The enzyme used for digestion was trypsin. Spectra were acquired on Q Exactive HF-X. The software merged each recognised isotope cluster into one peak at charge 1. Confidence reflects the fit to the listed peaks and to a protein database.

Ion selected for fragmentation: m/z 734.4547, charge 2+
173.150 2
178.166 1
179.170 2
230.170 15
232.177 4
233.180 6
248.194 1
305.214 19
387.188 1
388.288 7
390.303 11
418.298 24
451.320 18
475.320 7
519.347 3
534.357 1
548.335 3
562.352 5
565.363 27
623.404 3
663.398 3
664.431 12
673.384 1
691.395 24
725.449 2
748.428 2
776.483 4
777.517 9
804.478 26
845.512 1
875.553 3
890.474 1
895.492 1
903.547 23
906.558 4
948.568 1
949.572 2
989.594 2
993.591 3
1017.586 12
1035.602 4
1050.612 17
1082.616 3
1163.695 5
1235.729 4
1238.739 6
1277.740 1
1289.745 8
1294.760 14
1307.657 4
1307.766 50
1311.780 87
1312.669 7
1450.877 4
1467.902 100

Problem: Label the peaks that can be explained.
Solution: 451.320 (y1) | 565.363 (y2) | 664.431 (y3) | 777.517 (y4) | 906.558 (y5) | 993.591 (y6) | 1050.612 (y7) | 418.298 (b1) | 475.320 (b2) | 562.352 (b3) | 691.395 (b4) | 804.478 (b5) | 903.547 (b6) | 1017.586 (b7) | 548.335 (y2-NH3) | 673.384 (b4-H2O) | 390.303 (a1) | 534.357 (a3) | 663.398 (a4) | 776.483 (a5) | 875.553 (a6) | 989.594 (a7) | 725.449 (prec-H2O++) | 1467.902 (prec) | 387.188 (GSEL internal) | 305.214 (whole tag)

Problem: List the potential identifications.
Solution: (+304.21)-LGSELVNK(+304.21), 0.99

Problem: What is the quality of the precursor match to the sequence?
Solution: From the calculated m/z, 734.4550, an error of -0.4 ppm follows.

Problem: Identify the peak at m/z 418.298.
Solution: m/z 418.298 is labelled b1, which refers to the first residue (L), charge 1+.